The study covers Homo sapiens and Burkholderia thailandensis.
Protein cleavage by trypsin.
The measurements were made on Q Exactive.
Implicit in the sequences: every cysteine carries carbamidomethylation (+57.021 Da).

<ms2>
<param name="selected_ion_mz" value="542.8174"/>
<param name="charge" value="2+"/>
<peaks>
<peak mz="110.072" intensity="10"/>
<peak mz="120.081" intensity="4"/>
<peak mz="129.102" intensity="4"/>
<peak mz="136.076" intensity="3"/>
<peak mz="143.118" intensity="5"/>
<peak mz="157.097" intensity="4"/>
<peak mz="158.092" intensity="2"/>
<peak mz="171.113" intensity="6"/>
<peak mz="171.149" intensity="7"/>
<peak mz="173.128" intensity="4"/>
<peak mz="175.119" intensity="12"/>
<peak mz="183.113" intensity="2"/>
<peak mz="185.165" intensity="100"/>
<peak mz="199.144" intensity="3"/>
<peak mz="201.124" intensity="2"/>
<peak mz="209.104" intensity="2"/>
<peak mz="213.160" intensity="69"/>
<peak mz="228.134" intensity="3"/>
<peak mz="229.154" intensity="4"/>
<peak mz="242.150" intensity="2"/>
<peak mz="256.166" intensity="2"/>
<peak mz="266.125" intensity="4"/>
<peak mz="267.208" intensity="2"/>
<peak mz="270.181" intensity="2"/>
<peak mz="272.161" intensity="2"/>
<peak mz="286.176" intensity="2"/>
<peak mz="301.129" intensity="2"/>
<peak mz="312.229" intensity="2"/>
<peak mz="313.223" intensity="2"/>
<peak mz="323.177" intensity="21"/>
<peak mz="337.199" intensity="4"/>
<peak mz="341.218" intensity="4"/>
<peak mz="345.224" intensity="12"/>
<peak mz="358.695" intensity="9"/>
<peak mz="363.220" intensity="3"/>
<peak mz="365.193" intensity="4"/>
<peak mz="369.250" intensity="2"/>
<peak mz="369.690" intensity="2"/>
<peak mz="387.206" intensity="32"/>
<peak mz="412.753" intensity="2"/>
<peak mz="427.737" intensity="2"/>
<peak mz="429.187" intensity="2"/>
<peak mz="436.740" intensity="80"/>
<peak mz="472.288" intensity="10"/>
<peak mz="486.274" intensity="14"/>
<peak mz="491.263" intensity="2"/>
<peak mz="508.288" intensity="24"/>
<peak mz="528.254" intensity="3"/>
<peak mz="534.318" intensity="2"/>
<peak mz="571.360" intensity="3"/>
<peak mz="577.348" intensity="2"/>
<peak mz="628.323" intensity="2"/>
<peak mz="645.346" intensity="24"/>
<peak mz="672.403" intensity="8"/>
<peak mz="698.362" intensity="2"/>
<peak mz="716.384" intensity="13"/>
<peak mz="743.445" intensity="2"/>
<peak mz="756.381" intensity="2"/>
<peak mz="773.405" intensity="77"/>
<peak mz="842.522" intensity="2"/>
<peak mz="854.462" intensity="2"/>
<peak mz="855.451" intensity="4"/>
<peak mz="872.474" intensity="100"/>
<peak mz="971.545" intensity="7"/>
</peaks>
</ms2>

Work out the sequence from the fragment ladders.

A precursor at m/z 542.8174 with charge 2+ means a neutral mass of 1083.620 Da.

From the C-terminus, the y series, with water plus one proton (19.018) as its origin:
y1 175.119: +156.101 = R
y3 345.224: +170.105 = maybe A + V, or G + L/I; order not shown
y4 508.288: +163.064 = Y
y5 645.346: +137.058 = H
y6 716.384: +71.038 = A
y7 773.405: +57.021 = G
y8 872.474: +99.069 = V
y9 971.545: +99.071 = V
Final y -> MH+: 113.08 = L/I

b ladder, starting at 1.007 for a proton, read from the N-terminus:
b2 213.160: +212.153 = maybe L/I + V; order not shown
b3 312.229: +99.069 = V
b4 369.250: +57.021 = G
b6 577.348: +208.098 = maybe A + H; order not shown

Putting the steps together: LVVGAHY{170.105}R. This is not a full sequence. L stands for leucine or isoleucine, which have the same mass.

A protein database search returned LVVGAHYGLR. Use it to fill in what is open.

- GL: calculated 170.106, observed 170.105
Total: 1083.619 Da calculated, 1083.620 Da from the precursor.

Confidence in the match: 99%
Assignments: 110.072 (H immonium); 129.102 (int(VG-CO)); 136.076 (Y immonium); 143.118 (int(GL-CO)); 157.097 (int(VG)); 158.092 (y1-NH3); 171.113 (int(GL)); 171.149 (int(VV-CO)); 175.119 (y1); 185.165 (a2); 199.144 (int(VV)); 209.104 (int(AH)); 213.160 (b2); 228.134 (int(VGA)); 256.166 (int(VVG)); 266.125 (int(GAH)); 301.129 (int(HY)); 312.229 (b3); 323.177 (y5²⁺); 345.224 (y3); 358.695 (y6²⁺); 365.193 (int(VGAH)); 369.250 (b4); 387.206 (y7²⁺); 429.187 (int(GAHY)); 436.740 (y8²⁺); 486.274 (y9²⁺); 491.263 (y4-NH3); 508.288 (y4); 577.348 (b6); 628.323 (y5-NH3); 645.346 (y5); 716.384 (y6); 756.381 (y7-NH3); 773.405 (y7); 855.451 (y8-NH3); 872.474 (y8); 971.545 (y9)